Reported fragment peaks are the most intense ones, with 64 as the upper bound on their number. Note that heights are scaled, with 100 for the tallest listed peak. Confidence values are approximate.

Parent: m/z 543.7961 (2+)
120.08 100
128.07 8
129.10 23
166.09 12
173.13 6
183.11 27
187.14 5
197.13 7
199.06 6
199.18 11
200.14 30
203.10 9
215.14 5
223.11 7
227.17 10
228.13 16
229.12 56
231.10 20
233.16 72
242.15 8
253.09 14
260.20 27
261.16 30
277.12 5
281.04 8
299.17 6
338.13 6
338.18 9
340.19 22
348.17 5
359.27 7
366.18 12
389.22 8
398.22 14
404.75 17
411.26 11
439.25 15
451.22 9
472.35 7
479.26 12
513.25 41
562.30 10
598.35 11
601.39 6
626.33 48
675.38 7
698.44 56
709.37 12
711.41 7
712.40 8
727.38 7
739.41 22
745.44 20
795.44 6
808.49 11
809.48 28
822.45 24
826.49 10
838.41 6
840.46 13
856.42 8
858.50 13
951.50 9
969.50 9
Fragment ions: Imm-F = 120.08 | a(2) = 233.16 | y(2)-H2O = 229.12 | b(5) = 626.33 | b(4) = 513.25 | b(2) = 261.16 | b(7)-H2O = 822.45 | b(6) = 739.41 | internal-TE = 231.10 | b(3) = 398.22 | internal-HD = 253.09 | b(7) = 840.46 | internal-IHD = 366.18 | internal-IHDI = 479.26 | internal-IL-CO = 199.18 | internal-IL = 227.17 | internal-TE-CO = 203.10 | b(8) = 969.50 | b(8)-H2O = 951.50 | internal-LT-H2O = 197.13 | a(6) = 711.41 | internal-LT = 215.14 | y(3) = 348.17 | internal-LT-CO = 187.14
Suggested sequence: FIHDILTEV (prob. 0.99)
Theoretical neutral mass: 1085.5757 Da
Mass error: +1.8 ppm
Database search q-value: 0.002
Source protein: Brefeldin A-inhibited guanine nucleotide-exchange protein 3 (ARFGEF3, Q5TH69)
Organism: Homo sapiens
Observed mass: 1085.578 Da

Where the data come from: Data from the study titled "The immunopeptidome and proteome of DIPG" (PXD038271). Species of origin: Homo sapiens. The sample: strain: SU-DIPG27; material: cultured cells; health: diffuse intrinsic pontine glioma; medium: tumor stem medium; extract: HLA-A2 peptide pull-down (BB7.2); method: Q Exactive Plus, nanoLC-MS/MS DDA. Protease digestion: not performed. Fragmentation: HCD.